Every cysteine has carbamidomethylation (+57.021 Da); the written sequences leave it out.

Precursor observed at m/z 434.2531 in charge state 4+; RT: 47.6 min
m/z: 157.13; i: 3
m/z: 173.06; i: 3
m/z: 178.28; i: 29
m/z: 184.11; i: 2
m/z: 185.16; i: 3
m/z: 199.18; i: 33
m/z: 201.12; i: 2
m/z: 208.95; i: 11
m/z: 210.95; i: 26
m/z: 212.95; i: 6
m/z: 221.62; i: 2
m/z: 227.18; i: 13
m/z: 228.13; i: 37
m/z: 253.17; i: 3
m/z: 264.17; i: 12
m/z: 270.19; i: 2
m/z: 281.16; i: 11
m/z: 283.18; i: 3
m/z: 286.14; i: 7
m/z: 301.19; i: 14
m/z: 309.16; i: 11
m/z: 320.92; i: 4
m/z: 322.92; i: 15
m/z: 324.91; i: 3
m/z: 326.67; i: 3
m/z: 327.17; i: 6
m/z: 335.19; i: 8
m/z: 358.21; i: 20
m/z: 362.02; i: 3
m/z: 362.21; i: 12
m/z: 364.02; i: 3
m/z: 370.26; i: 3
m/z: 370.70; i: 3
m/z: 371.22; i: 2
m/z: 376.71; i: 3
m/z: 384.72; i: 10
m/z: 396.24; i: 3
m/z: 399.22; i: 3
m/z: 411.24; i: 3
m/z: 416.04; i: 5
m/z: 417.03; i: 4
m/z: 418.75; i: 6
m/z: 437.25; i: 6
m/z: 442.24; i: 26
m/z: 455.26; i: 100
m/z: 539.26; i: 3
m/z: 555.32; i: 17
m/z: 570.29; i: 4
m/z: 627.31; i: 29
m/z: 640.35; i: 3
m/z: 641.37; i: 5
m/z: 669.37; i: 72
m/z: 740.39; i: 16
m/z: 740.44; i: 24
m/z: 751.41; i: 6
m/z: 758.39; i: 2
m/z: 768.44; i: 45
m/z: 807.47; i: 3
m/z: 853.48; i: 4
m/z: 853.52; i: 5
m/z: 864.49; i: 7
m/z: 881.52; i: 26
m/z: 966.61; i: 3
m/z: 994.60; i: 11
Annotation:
301.19,y3 +T[Dehydrated]AK
358.21,y4 +G
455.26,y5 +P
228.13,y5 2+
570.29,y6 +D
627.31,y7 +G
740.39,y8 +L
370.70,y8 2+
853.48,y9 +L
270.19,b2 +LR
442.24,b4 +GD
221.62,b4 2+
555.32,b5 +I
669.37,b6 +N
335.19,b6 2+
768.44,b7 +V
384.72,b7 2+
881.52,b8 +L
994.60,b9 +L
201.12,y2-NH3
283.18,y3-H2O
437.25,y5-H2O
253.17,b2-NH3
326.67,b6-NH3 2+
751.41,b7-NH3
864.49,b8-NH3
641.37,a6
740.44,a7
853.52,a8
966.61,a9
173.06,internal-GD
199.18,internal-LL-CO
227.18,internal-LL
286.14,internal-GDI
309.16,internal-PGT[Dehydrated]A
399.22,internal-LLGD
Putative peptide: LRGDINVLLLGDPGT[Dehydrated]AK
Est. probability: 45%
Could also be: IRGDINVLLLGDPGT[Dehydrated]AK (45%)

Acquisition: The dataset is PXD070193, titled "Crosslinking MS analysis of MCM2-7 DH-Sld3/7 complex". The sample was sourced from Saccharomyces cerevisiae. Crosslinking mass spectrometry was used to check the 3D organisation of the phosphorylated MCM2-7 double hexamer bound to Sld3-Sld7, especially the flexible Sld3/7 regions, in support of cryo-EM models. A single BS3-crosslinked preparation was digested and fractionated by size exclusion chromatography, and each fraction was analysed by LC-MS/MS, with some fractions injected twice. Proteolysis: trypsin. These spectra were measured on Orbitrap Fusion Lumos.